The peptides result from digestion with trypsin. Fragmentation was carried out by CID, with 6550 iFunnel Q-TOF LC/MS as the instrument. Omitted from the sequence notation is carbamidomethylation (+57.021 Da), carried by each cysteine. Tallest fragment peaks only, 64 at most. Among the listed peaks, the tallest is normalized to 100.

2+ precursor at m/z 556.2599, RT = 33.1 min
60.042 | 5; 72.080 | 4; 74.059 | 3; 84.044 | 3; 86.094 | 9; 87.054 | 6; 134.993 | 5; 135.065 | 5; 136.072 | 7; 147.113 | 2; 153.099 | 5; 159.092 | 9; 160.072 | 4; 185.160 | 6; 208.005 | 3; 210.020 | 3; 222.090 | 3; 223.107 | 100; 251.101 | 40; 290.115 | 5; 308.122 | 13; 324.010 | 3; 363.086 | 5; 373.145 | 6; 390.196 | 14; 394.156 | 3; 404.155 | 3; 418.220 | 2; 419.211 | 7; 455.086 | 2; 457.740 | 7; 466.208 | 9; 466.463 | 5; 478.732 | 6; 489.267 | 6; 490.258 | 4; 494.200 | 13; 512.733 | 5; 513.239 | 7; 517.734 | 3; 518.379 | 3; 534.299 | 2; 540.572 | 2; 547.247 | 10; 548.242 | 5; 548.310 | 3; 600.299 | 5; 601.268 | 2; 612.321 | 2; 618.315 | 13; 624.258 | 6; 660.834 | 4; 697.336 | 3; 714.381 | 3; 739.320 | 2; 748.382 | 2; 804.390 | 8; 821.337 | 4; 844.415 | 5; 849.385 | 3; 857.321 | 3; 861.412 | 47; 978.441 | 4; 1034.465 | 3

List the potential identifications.
SYGWEVNEK
P(correct): 99%

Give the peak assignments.
72.080 = imm. V | 84.044 = imm. E-H2O | 87.054 = imm. N | 147.113 = y1 | 159.092 = imm. W | 223.107 = a2 | 251.101 = b2 | 290.115 = b3-H2O | 308.122 = b3 | 390.196 = y3 | 466.208 = a4 | 489.267 = y4 | 494.200 = b4 | 512.733 = y8++ | 547.247 = parent-H2O++ | 600.299 = y5-H2O | 618.315 = y5 | 804.390 = y6 | 861.412 = y7